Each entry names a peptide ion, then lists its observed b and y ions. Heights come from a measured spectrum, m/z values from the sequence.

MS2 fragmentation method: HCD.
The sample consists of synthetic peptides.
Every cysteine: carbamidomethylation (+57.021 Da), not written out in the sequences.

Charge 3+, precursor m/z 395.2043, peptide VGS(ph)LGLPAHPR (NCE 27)
157.097/6.0 <b2>
175.119/8.0 <y1>
205.119/4.0 <y3++>
272.172/18.0 <y2>
289.164/40.0 <y5++>
324.096/2.0 <b3>
345.706/3.0 <y6++>
374.217/7.0 <y7++>
409.231/10.0 <y3>
430.759/2.0 <y8++>
480.268/10.0 <y4>
577.320/100.0 <y5>
690.405/4.0 <y6>
747.426/15.0 <y7>

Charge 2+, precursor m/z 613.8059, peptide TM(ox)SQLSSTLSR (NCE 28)
175.119/4.0 <y1>
249.090/50.0 <b2>
262.151/8.0 <y2>
336.122/10.0 <b3>
375.235/5.0 <y3>
464.181/12.0 <b4>
476.283/6.0 <y4>
563.315/19.0 <y5>
577.265/9.0 <b5>
650.347/65.0 <y6>
664.297/1.0 <b6>
763.431/44.0 <y7>
891.489/20.0 <y8>
978.521/100.0 <y9>

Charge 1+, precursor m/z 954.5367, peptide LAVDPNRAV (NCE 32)
345.224/1.0 <y3>
556.320/100.0 <y5>
766.421/3.0 <b7>
837.458/1.0 <b8>

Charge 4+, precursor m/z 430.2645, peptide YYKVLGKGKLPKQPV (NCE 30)
118.086/22.0 <y1>
215.139/100.0 <y2>
284.676/26.0 <y5++>
327.134/14.0 <b2>
341.218/2.0 <y6++>
343.198/5.0 <y3>
384.238/11.0 <b10+++>
405.266/1.0 <y7++>
416.589/1.0 <b11+++>
426.753/3.0 <b7++>
433.777/3.0 <y8++>
455.229/7.0 <b3>
459.287/27.0 <b12+++>
464.641/16.0 <y13+++>
471.293/5.0 <y4>
497.824/3.0 <y9++>
501.973/61.0 <b13+++>
518.996/25.0 <y14+++>
526.335/17.0 <y10++>
534.324/13.0 <b14+++>
554.297/18.0 <b4>
568.345/37.0 <y5>
575.853/6.0 <b10++>
582.877/14.0 <y11++>
632.411/24.0 <y12++>
667.381/4.0 <b5>
681.429/5.0 <y6>
688.427/13.0 <b12++>
696.458/13.0 <y13++>
724.403/2.0 <b6>
752.456/3.0 <b13++>
866.546/3.0 <y8>
1051.662/1.0 <y10>
1150.698/2.0 <b10>